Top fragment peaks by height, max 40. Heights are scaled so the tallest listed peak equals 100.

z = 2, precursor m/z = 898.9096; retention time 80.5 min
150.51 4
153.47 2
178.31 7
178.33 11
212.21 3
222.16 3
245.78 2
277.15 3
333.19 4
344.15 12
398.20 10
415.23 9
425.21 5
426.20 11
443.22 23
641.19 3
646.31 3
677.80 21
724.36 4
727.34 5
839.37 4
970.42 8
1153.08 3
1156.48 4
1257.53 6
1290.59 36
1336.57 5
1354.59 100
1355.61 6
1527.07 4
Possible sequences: {"ASANVPTWMDM(ox)IMASR": "55%", "ASANVPTWMDMIM(ox)ASR": "40%"}
The site of the modification is ambiguous.
Neutral mass: 1795.805 Da
Fragment annotation, assuming the first: 1354.59 (y11), 1290.59 (y11-CH4SO), 443.22 (b5), 677.80 (y11(2+)), 344.15 (b4), 426.20 (b5-NH3), 415.23 (a5), 970.42 (y8), 1257.53 (y10), 425.21 (b5-H2O), 727.34 (y12(2+)), 1336.57 (y11-H2O), 1156.48 (y9), 333.19 (y3), 724.36 (y6), 839.37 (y7)

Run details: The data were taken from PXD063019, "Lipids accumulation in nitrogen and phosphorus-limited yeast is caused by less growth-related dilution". Species in the dataset: Yarrowia lipolytica and Rhodotorula toruloides. Sample conditions: strain: IFO0880; material: cells; method: label-free data-dependent acquisition, Orbitrap Fusion Lumos. Cleavage enzyme: trypsin. Method used for fragmentation: HCD.